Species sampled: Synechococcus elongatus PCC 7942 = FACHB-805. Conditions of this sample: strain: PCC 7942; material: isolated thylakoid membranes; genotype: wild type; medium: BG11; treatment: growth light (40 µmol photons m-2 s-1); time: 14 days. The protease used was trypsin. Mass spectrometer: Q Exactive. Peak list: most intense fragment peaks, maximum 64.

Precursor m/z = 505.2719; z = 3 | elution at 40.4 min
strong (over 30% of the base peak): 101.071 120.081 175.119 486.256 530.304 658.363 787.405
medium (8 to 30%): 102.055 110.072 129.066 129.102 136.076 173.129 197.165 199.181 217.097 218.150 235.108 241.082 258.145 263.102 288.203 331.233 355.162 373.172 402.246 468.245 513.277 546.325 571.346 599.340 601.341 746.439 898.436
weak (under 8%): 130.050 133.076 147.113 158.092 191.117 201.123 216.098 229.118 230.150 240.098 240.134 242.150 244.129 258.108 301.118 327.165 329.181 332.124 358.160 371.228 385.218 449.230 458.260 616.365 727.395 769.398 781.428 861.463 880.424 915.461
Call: KEDLLQEGAQNLR
How sure: 99%
Competing matches: none close
Theoretical neutral mass: 1512.7896 Da | Precursor error: +2.8 ppm
Fragment matches: 658.363 -> y6 | 101.071 -> immonium Q | 175.119 -> y1 | 486.256 -> b4 | 530.304 -> y4 | 787.405 -> y7 | 102.055 -> immonium E | 599.340 -> b5 | 402.246 -> y3 | 601.341 -> y5 | 258.145 -> b2 | 513.277 -> y4-NH3 | 571.346 -> a5 | 129.066 -> int. GA | 373.172 -> b3 | 898.436 -> y8-NH3 | 355.162 -> b3-H2O | 288.203 -> y2 | 468.245 -> b4-H2O | 769.398 -> y7-H2O | 240.134 -> b2-H2O | 242.150 -> int. LQ | 449.230 -> y8-H2O^2 | 458.260 -> a4 | 158.092 -> y1-NH3 | 358.160 -> int. EDL | 201.123 -> int. DL-CO | 385.218 -> y3-NH3 | 240.098 -> int. QE-H2O | 727.395 -> b6 | 229.118 -> int. DL | 915.461 -> y8 | 230.150 -> a2 | 258.108 -> int. QE